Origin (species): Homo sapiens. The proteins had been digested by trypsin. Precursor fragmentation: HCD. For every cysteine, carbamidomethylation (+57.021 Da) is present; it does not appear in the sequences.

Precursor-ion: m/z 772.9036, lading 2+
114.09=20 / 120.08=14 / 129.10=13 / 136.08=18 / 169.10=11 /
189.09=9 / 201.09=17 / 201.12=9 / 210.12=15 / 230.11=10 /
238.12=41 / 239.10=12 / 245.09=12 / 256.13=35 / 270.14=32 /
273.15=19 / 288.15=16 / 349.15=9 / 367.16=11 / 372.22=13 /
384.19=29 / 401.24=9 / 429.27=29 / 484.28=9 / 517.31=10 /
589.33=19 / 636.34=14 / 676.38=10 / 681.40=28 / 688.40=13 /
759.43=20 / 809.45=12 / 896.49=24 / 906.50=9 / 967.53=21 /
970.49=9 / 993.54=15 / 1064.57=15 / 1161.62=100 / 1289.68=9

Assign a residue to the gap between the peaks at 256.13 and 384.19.
The residue matching the gap of 128.06 is glutamine (Q), residue mass 128.06.

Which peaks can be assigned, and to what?
589.33 (y6), 688.40 (y7), 759.43 (y8), 906.50 (y9), 993.54 (y10), 1064.57 (y11), 1161.62 (y12), 1289.68 (y13), 256.13 (b2), 384.19 (b3), 129.10 (y1-H2O), 201.12 (y2-NH3), 636.34 (y13-H2O 2+), 238.12 (b2-H2O), 239.10 (b2-NH3), 367.16 (b3-NH3), 114.09 (a1), 169.10 (int PA), 120.08 (F immonium)

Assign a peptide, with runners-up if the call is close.
[Acetyl]-VNQPASFAVSLNGAK
Estimated confidence: confident
Other candidates: none close

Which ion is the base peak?
The peak at m/z 1161.62 belongs to y12, i.e. the last 12 residues (PASFAVSLNGAK), charge 1+.

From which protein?
Filamin-A (FLNA, P21333), residues 2347 to 2361.

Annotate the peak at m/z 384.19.
The signal at m/z 384.19 is annotated b3: the first 3 residues (VNQ), charge 1+.

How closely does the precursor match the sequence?
We calculate m/z 772.9070, so the error is -4.4 ppm.